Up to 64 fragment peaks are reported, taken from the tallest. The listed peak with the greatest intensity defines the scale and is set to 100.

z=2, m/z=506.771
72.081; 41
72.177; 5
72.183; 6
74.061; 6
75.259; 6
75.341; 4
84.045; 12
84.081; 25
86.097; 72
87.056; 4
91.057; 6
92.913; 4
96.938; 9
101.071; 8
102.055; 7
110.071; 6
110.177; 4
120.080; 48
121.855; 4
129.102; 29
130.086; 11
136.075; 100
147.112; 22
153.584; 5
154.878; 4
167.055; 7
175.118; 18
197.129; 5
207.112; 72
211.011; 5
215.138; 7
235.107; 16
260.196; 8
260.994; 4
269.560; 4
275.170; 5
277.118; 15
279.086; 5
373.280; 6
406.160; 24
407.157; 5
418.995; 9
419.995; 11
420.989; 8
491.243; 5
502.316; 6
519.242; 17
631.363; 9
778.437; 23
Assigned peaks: y1 +K = 147.11; y2 +I = 260.20; y3 +L = 373.28; y4 +E = 502.32; y5 +E = 631.36; y6 +F = 778.44; b2 +AY = 235.11; y1-18 = 129.10; y1-17 = 130.09; a2 = 207.11; int. FE = 277.12; int. FEE = 406.16; int. FEEL = 519.24; E-18 immonium = 84.05; K-17 immonium = 84.08; L/I immonium = 86.10; E immonium = 102.06; F immonium = 120.08; Y immonium = 136.08
Candidates, best first:
  AYFEELIK (99%)
Calculated monoisotopic mass: 1011.5277 Da
Cleavages seen: 6 of 7
Source protein: Phytoene synthase (crtB, A0A0K2GA75)
Location: 98-105
Stretches of unproven order: A1-Y2

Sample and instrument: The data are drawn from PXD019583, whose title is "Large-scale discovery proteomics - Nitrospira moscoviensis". Sample organism: Nitrospira moscoviensis. Sample details: run type: fraction series; strain: M-1; genome: NZ_CP011801.1; material: cells; medium: NOB mineral salts medium with nitrite; setting: membrane bioreactor, steady state; extract: soluble protein fraction, high pH reversed-phase fractionated; fraction: high pH fraction 3. The digestion used trypsin. The mass spectrometer was Q Exactive.